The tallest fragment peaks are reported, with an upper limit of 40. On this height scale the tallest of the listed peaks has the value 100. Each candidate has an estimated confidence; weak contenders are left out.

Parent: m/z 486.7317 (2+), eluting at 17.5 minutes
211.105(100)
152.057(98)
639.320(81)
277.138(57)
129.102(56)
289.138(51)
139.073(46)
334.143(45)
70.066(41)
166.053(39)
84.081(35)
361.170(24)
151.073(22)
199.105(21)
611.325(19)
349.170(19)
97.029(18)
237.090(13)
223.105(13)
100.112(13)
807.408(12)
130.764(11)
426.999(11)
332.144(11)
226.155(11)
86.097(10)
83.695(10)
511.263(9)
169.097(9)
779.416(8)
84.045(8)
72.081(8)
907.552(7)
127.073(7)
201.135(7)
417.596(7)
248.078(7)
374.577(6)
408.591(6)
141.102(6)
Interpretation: DRAPAQPAM[+15.9949]
Match confidence: 0.99
Close rivals: n/a
Modifications: oxidation on M9 | Elemental formula: C39H65N13O14S | Mass error: -0.6 ppm | Bond coverage: 4 of 8 | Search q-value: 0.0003 | Taxon: Homo sapiens | Precursor neutral mass: 971.449 Da | Order not shown by the fragments: D1-A5
Peaks accounted for: {"y1": 166.053, "y2": 237.090, "y3": 334.143, "b5": 511.263, "b6": 639.320, "b8": 807.408, "a6": 611.325, "a8": 779.416, "immonium P": 70.066, "immonium Q-NH3": 84.045}

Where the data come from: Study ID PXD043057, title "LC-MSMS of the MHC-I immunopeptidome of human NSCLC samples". The sample comes from Homo sapiens. The sample: material: lung tumor tissue; clinical group: non-small cell lung carcinoma; extract: MHC class I immunoprecipitation (W6/32), eluted peptides. Protease digestion: not performed. Data were collected on orbitrap.